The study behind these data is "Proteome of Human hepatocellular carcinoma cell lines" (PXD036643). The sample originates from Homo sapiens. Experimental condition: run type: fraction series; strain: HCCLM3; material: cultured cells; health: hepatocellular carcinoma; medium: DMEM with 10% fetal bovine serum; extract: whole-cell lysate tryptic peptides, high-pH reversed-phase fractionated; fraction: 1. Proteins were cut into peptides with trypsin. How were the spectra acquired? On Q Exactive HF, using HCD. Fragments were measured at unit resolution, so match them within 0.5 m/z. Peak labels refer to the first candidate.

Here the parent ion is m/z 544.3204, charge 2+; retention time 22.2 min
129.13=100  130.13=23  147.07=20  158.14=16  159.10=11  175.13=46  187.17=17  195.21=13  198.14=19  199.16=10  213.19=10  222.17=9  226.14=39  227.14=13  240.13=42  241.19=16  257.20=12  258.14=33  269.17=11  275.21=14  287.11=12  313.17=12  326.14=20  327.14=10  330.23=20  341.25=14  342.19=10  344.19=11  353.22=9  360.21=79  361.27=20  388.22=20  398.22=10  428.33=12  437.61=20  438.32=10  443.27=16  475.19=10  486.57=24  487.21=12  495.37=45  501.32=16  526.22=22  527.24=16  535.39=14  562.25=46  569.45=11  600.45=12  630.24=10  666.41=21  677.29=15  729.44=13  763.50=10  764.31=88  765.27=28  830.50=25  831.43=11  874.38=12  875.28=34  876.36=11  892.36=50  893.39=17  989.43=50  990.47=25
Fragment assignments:
y1+ +K	147.07
y2+ +Q	275.21
y3+ +L	388.22
y4+ +L	501.32
y5+ +V	600.45
y6+ +E	729.44
y7+ +T	830.50
b2+ +EK	258.14
y1-H2O+	129.13
y2-H2O+	257.20
b2-H2O+	240.13
b3-H2O+	341.25
precursor-H2O++	535.39
y7+ isotope	831.43
Top candidate: EKTEVLLQK
How sure: 98%
Modifications: none; Chemical formula: C48H86N12O16; Calculated monoisotopic mass: 1086.6285 Da; Mass error: -2.0 ppm; Bond coverage: 7 of 8; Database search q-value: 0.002; Source protein: Golgin subfamily A member 1 (GOLGA1, Q92805); Observed mass: 1086.626 Da; Stretches of unproven order: E1-K2